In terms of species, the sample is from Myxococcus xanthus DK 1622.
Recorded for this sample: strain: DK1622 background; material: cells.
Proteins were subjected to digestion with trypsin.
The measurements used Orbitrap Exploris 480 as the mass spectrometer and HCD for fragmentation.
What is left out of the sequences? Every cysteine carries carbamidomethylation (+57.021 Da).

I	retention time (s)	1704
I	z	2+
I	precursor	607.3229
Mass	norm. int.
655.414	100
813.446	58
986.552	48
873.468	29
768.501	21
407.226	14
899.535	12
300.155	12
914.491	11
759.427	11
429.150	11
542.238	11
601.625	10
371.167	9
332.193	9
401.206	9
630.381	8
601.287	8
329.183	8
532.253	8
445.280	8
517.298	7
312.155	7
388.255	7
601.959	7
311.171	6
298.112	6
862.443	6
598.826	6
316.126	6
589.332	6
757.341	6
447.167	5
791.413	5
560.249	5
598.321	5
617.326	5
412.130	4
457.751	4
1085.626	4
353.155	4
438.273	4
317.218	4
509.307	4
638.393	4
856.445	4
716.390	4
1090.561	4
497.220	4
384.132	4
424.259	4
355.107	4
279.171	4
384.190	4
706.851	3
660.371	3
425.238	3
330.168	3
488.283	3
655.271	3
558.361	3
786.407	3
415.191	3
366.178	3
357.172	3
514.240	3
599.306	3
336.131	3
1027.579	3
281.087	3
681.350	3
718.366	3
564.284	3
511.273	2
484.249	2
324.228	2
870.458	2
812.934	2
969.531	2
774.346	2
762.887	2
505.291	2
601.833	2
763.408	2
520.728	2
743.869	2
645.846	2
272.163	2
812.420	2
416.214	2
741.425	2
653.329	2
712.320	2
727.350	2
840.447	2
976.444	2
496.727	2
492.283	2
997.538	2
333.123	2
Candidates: {"DALTPVEEALR": "99%"}
Mods: none
Error: -3.1 ppm
Intensity explained: 20%
Backbone bonds with an ion: 6 of 10
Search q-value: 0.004
Precursor neutral mass: 1212.631 Da
Specificity: one end was not made by the enzyme
Order not shown by the fragments: D1-A2, E8-R11
Ions assigned: {"y7": 813.446, "y7(2+)": 407.226, "b3": 300.155, "y8": 914.491, "b4": 401.206, "prec-H2O(2+) M+1": 598.826, "prec-H2O(2+)": 598.321, "y5": 617.326, "y8(2+)": 457.751, "y6": 716.390, "y4": 488.283, "y9": 1027.579, "y9-H2O(2+)": 505.291, "a3": 272.163}